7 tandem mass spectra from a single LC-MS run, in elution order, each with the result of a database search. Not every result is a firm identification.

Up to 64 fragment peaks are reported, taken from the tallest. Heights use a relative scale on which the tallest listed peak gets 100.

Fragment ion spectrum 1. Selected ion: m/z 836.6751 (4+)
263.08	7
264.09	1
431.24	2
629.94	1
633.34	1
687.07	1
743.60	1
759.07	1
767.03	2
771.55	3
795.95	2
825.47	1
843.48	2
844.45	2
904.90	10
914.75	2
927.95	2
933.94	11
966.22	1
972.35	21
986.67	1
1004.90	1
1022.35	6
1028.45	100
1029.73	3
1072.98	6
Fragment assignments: 263.08 [y2] | 904.90 [b23^3] | 933.94 [b17-H2O^2 or b24^3] | 1072.98 [b20^2]
Candidate: [TMT6plex]-VVGDRENGSDNLPSSAGSGDK[TMT6plex]PLSDPAPF
Confidence: very likely, 90%
Modified residues: a TMT 6/10/11-plex tag on the N-terminus and a TMT 6/10/11-plex tag on K21 | Precursor error: -0.6 ppm | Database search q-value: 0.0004 | Source protein: Tumor protein D54 (TPD52L2, O43399) | Location: 178-206 | Observed mass: 3342.671 Da | Residues the ladder does not order: V1-D20, K21-L23, S24-A27, P28-F29

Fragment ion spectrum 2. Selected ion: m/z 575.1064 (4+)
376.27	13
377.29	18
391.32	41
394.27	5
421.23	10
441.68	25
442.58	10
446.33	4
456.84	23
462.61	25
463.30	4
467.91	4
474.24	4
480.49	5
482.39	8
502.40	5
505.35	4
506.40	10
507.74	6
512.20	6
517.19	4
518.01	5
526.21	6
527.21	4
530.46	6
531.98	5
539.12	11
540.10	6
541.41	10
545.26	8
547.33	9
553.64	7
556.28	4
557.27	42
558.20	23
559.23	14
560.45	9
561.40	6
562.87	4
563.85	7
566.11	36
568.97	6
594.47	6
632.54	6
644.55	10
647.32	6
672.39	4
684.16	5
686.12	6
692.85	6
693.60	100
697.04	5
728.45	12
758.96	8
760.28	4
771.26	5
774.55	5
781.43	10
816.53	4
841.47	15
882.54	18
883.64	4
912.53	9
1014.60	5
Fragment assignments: 376.27 [y1] | 391.32 [b5^2] | 446.33 [a2] | 456.84 [b6^2 or y8-H2O^3] | 474.24 [b2] | 505.35 [b7^2] | 506.40 [y9^3] | 644.55 [b4] | 693.60 [y8^2] | 758.96 [y9^2] | 781.43 [b5] | 912.53 [b6 or y12^2]
Candidate: [TMT6plex]-MLLGHMPTVELLK[TMT6plex]K[TMT6plex]
Confidence: near certain, 99%
Modified residues: a TMT 6/10/11-plex tag on the N-terminus, a TMT 6/10/11-plex tag on K13 and a TMT 6/10/11-plex tag on K14 | Precursor error: -0.8 ppm | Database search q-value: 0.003 | Source protein: PCI domain-containing protein 2 (PCID2, Q5JVF3) | Location: 260-273 | Observed mass: 2296.396 Da | Residues the ladder does not order: M1-L2, L3-G4, T8-K13

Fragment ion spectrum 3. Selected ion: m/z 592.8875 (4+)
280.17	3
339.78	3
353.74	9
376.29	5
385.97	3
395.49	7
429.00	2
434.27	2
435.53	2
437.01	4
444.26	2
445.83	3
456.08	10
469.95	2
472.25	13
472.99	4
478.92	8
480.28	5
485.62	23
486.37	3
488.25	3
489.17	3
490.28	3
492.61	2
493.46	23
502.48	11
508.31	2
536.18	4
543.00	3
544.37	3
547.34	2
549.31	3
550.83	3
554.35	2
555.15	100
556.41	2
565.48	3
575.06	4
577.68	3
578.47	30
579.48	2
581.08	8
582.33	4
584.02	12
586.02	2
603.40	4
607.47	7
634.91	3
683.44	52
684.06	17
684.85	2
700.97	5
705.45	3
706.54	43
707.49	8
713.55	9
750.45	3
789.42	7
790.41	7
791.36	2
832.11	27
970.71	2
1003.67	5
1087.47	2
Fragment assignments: 353.74 [b4^2] | 376.29 [y1] | 456.08 [y8^3] | 472.25 [y4^2] | 480.28 [b2] | 493.46 [b7-H2O^2] | 502.48 [b7^2] | 550.83 [b8^2] | 555.15 [y11^3] | 565.48 [a3] | 578.47 [y6^2] | 607.47 [b9^2] | 634.91 [y7^2] | 683.44 [y8^2] | 706.54 [b4] | 707.49 [b4 13C] | 713.55 [b11^2] | 832.11 [y11^2] | 1003.67 [b7]
Candidate: [TMT6plex]-LHLIPSLPLPDPIK[TMT6plex]K[TMT6plex]
Confidence: near certain, 99%
Modified residues: a TMT 6/10/11-plex tag on the N-terminus, a TMT 6/10/11-plex tag on K14 and a TMT 6/10/11-plex tag on K15 | Precursor error: -0.7 ppm | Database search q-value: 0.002 | Source protein: Ankyrin repeat and SOCS box protein 1 (ASB1, Q9Y576) | Location: 316-330 | Observed mass: 2367.521 Da | Residues the ladder does not order: L1-H2, P5-L7, P10-D11, P12-K14

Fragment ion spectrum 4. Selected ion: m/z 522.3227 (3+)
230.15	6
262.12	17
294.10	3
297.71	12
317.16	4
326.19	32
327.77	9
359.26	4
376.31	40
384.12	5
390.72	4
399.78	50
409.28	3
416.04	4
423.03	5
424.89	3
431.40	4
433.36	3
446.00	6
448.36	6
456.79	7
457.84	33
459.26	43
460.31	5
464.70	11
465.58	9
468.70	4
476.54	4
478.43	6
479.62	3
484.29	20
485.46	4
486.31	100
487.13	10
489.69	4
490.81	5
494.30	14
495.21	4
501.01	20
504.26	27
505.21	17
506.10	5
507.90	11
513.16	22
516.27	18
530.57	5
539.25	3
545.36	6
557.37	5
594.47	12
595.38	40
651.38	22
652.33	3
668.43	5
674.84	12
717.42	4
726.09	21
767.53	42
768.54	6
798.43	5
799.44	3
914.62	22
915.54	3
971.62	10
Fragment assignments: 262.12 [y2^2] | 297.71 [y3^2] | 326.19 [y4^2] | 327.77 [b4^2] | 359.26 [y1-NH3] | 376.31 [y1] | 399.78 [y5^2] | 457.84 [b6^2] | 486.31 [b7^2] | 557.37 [b3] | 594.47 [y3] | 595.38 [b9^2] | 651.38 [y4] | 652.33 [y4 13C] | 767.53 [b5] | 768.54 [b5 13C] | 798.43 [y5] | 914.62 [b6] | 915.54 [b6 13C] | 971.62 [b7]
Candidate: [TMT6plex]-LTLPLFGAM[Oxidation]K[TMT6plex]
Confidence: near certain, 99%
Modified residues: a TMT 6/10/11-plex tag on the N-terminus, oxidation on M9 and a TMT 6/10/11-plex tag on K10 | Precursor error: -0.1 ppm | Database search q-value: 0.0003 | Source protein: Kanadaptin (SLC4A1AP, Q9BWU0) | Location: 549-558 | Observed mass: 1563.946 Da | Residues the ladder does not order: L1-L3

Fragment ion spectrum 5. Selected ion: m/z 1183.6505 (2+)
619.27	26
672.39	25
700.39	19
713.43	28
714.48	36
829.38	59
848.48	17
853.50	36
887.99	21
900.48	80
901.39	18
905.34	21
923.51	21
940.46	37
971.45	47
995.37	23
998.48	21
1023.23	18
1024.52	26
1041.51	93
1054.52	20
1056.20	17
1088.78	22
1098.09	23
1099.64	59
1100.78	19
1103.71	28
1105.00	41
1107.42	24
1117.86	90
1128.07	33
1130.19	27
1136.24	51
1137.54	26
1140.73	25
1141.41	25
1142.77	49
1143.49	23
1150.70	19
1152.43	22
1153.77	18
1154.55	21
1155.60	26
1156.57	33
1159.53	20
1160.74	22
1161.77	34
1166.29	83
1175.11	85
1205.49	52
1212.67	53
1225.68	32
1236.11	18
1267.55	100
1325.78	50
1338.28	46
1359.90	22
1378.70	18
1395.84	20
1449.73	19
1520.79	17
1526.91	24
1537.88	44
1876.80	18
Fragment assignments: 619.27 [y3] | 672.39 [a4] | 700.39 [b4] | 829.38 [b5] | 853.50 [y5] | 900.48 [b6] | 901.39 [b6 13C] | 923.51 [y6-NH3] | 940.46 [y6] | 971.45 [b7] | 1024.52 [y7-NH3] | 1041.51 [y7] | 1099.64 [b8] | 1100.78 [b8 13C] | 1117.86 [b16^2] | 1137.54 [y8-NH3] | 1154.55 [y8] | 1175.11 [precursor-H2O^2] | 1212.67 [b9] | 1267.55 [y9] | 1325.78 [b10] | 1378.70 [y10-NH3] | 1395.84 [y10] | 1449.73 [y11-NH3] | 1520.79 [y12-NH3] | 1537.88 [y12]
Candidate: [TMT6plex]-QIQTEAAQLLTSFSEK[TMT6plex]N
Confidence: near certain, 99%
Modified residues: a TMT 6/10/11-plex tag on the N-terminus and a TMT 6/10/11-plex tag on K16 | Precursor error: -1.3 ppm | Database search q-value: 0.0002 | Source protein: Regulator of microtubule dynamics protein 1 (RMDN1, Q96DB5) | Location: 298-314 | Observed mass: 2365.286 Da | Residues the ladder does not order: Q1-T4, F13-S14, E15-K16

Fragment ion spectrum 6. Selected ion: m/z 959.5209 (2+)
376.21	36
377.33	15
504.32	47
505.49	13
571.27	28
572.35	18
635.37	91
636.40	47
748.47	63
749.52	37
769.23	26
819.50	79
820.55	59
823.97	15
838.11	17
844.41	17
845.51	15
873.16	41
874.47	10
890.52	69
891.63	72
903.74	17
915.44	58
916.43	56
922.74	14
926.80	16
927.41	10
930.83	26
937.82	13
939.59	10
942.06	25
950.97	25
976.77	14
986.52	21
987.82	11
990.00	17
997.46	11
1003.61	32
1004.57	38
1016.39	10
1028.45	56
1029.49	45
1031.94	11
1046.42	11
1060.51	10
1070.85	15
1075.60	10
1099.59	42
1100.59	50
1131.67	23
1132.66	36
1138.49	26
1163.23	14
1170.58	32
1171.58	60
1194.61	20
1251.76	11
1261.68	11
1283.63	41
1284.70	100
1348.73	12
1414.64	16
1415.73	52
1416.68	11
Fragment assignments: 376.21 [y1] | 504.32 [y2] | 505.49 [y2 13C] | 571.27 [b5] | 635.37 [y3] | 636.40 [y3 13C] | 748.47 [y4] | 749.52 [y4 13C] | 819.50 [y5] | 844.41 [b8] | 873.16 [y15^2] | 890.52 [y6] | 915.44 [b9] | 986.52 [y7-NH3] | 1003.61 [y7] | 1028.45 [b10] | 1029.49 [b10 13C] | 1099.59 [b11] | 1131.67 [y9] | 1170.58 [b12] | 1283.63 [b13] | 1414.64 [b14]
Candidate: [Acetyl]-MVGQLSEGAIAAIMQK[TMT6plex]
Confidence: near certain, 99%
Modified residues: acetylation on the N-terminus and a TMT 6/10/11-plex tag on K16 | Precursor error: +0.3 ppm | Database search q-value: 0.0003 | Source protein: Replication protein A 70 kDa DNA-binding subunit (RPA1, P27694) | Location: 1-16 | Observed mass: 1917.027 Da | Residues the ladder does not order: V2-L5, S6-E7

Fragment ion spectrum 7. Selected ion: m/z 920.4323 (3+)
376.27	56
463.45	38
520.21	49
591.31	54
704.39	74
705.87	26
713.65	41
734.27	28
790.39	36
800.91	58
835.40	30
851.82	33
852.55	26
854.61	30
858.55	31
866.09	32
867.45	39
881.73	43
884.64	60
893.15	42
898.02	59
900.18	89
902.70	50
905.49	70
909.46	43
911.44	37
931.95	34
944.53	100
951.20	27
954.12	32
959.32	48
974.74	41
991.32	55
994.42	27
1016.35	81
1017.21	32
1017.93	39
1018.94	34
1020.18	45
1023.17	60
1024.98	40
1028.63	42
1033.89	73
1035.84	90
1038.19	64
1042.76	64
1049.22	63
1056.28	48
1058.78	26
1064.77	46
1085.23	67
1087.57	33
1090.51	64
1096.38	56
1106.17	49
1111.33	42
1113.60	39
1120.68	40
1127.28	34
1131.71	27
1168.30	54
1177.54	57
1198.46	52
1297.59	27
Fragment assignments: 376.27 [y1] | 463.45 [y2] | 520.21 [y3] | 591.31 [y4] | 704.39 [y5] | 852.55 [y15^2] | 909.46 [y16^2] | 974.74 [y17^2] | 1028.63 [b19^2] | 1056.28 [b9] | 1085.23 [b20^2] | 1111.33 [y20^2] | 1120.68 [y9 or b21^2] | 1127.28 [b10] | 1198.46 [b11]
Candidate: [Acetyl]-M[Oxidation]M[Oxidation]SDASDMLAAALEQMDGIIAGSK[TMT6plex]
Confidence: toss-up, 40%
Alternatives: [Acetyl]-MM[Oxidation]SDASDM[Oxidation]LAAALEQMDGIIAGSK[TMT6plex], long shot, 25%; [Acetyl]-M[Oxidation]MSDASDM[Oxidation]LAAALEQMDGIIAGSK[TMT6plex], long shot, 25%
The site of the modification is ambiguous.
Source protein: Liprin-beta-1 (PPFIBP1, Q86W92) | Location: 1-24 | Observed mass: 2758.275 Da

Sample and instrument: The sample under study is from Homo sapiens. Sample conditions: fraction: 17. The proteins were cleaved with trypsin. Acquisition details: instrument Orbitrap Fusion Lumos, fragmentation CID. Fragment tolerance: 0.5 m/z.